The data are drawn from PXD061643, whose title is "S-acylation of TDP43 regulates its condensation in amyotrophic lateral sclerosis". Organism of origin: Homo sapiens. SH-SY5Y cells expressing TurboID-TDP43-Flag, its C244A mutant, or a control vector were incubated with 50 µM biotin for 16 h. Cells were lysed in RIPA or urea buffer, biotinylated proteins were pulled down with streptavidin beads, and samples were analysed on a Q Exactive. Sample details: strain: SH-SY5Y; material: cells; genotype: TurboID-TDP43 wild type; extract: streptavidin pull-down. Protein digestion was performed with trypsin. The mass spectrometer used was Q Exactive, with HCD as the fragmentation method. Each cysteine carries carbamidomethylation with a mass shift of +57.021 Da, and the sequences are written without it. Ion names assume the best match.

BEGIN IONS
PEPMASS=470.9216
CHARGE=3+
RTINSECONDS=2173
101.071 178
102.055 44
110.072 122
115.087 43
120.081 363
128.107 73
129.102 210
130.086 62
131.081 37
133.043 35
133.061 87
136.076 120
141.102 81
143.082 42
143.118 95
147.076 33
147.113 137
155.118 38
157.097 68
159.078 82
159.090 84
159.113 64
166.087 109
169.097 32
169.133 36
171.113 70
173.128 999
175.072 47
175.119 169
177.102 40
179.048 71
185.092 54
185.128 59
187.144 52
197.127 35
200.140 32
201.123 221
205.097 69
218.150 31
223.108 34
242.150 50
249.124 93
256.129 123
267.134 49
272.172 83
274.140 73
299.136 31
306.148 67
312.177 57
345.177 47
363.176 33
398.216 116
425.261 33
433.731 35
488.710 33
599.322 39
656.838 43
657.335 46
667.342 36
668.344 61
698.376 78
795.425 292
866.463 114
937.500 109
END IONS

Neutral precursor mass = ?
It comes to 1409.743 Da, via (m/z − 1.00728) × 3.

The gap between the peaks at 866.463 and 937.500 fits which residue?
Taking the difference yields 71.037, in agreement with alanine (A), residue mass 71.037.

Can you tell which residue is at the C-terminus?
It is arginine (R).

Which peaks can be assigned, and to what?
{"110.07": "imm H", "115.09": "int. AA-CO", "141.10": "int. AP-CO", "143.08": "int. AA", "143.12": "int. VA-CO", "147.08": "int. SS-CO", "157.10": "int. PS-CO", "159.09": "imm W", "169.10": "int. AP", "171.11": "int. VA", "173.13": "a2+", "175.07": "int. SS", "175.12": "y1+", "185.09": "int. PS", "201.12": "b2+", "242.15": "int. VAA", "256.13": "int. APS", "274.14": "int. VSS", "312.18": "y2+", "345.18": "int. SSVA", "398.22": "y6++", "425.26": "y3+", "433.73": "y7++", "698.38": "y5+", "795.43": "y6+", "866.46": "y7+", "937.50": "y8+"}

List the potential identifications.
{"TVSSVAAPSWLHR": "99%"}

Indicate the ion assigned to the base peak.
m/z 173.128, ion a2+, the first 2 residues (TV), charge 1+, minus CO.

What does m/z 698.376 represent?
m/z 698.376 is assigned as y5+, that is, the last 5 residues (SWLHR), charge 1+.